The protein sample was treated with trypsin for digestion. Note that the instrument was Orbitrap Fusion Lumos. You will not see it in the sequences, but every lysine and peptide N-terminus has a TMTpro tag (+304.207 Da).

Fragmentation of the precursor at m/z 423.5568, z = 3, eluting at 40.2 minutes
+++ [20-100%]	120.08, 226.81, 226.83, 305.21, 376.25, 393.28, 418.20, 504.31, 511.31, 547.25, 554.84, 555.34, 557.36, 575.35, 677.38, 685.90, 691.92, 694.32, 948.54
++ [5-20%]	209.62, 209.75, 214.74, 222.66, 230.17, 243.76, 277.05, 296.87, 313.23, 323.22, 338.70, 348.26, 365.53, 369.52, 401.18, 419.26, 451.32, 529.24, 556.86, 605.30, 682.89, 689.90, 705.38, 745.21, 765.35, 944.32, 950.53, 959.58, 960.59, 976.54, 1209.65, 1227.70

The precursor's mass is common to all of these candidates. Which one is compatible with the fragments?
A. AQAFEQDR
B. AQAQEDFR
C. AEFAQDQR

(A)
Ion matches (b and y): 7 for A, 5 for B and 2 for C.

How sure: very strong, 99%
Fragment ions:
418.20 → y3
547.25 → y4
694.32 → y5
765.35 → y6
376.25 → b1
504.31 → b2
575.35 → b3
401.18 → y3-NH3
529.24 → y4-H2O
348.26 → a1
120.08 → imm. F
305.21 → tag ion